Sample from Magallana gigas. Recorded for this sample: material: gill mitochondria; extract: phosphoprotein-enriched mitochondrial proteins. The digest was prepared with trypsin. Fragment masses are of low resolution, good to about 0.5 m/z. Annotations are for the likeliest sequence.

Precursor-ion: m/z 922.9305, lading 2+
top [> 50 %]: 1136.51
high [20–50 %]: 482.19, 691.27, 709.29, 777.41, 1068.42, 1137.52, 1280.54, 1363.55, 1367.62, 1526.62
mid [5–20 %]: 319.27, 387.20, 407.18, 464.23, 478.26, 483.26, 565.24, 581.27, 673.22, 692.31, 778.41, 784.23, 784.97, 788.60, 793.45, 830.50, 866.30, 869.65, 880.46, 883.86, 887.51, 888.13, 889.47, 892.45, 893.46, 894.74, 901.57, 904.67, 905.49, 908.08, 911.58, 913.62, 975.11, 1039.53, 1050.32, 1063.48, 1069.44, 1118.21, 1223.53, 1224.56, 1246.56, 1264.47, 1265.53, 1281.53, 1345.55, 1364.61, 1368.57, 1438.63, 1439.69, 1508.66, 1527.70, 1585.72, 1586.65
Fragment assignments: 319.27 is y3, 482.19 is y4, 581.27 is y5, 777.41 is y7, 892.45 is y8, 1039.53 is y9, 1136.51 is y10, 1223.53 is y11, 1280.54 is y12, 1367.62 is y13, 1438.63 is y14, 1585.72 is y15, 793.45 is y15^2+, 407.18 is b3, 478.26 is b4, 565.24 is b5, 709.29 is b7, 1068.42 is b10, 1264.47 is b12, 1363.55 is b13, 1526.62 is b14, 464.23 is y4-H2O, 691.27 is b7-H2O, 1050.32 is b10-H2O, 1246.56 is b12-H2O, 1345.55 is b13-H2O, 1508.66 is b14-H2O, 483.26 is y4 M+1, 692.31 is b7-H2O M+1, 778.41 is y7 M+1, 893.46 is y8 M+1, 1069.44 is b10 M+1, 1137.52 is y10 M+1, 1224.56 is y11 M+1, 1265.53 is b12 M+1, 1281.53 is y12 M+1, 1364.61 is b13 M+1, 1368.57 is y13 M+1, 1439.69 is y14 M+1, 1527.70 is b14 M+1, 1586.65 is y15 M+1
Top candidate: C[Carbamidomethyl]VFASGSPFDPVVYN[Deamidated]GK
Posterior probability: 90%
Also possible: n/a
PTMs: carbamidomethylation on C1 and deamidation on N15
Precursor mass error: +0.7 ppm
Explained intensity: 78%
Cleavages seen: 12 of 16
Neutral mass: 1843.846 Da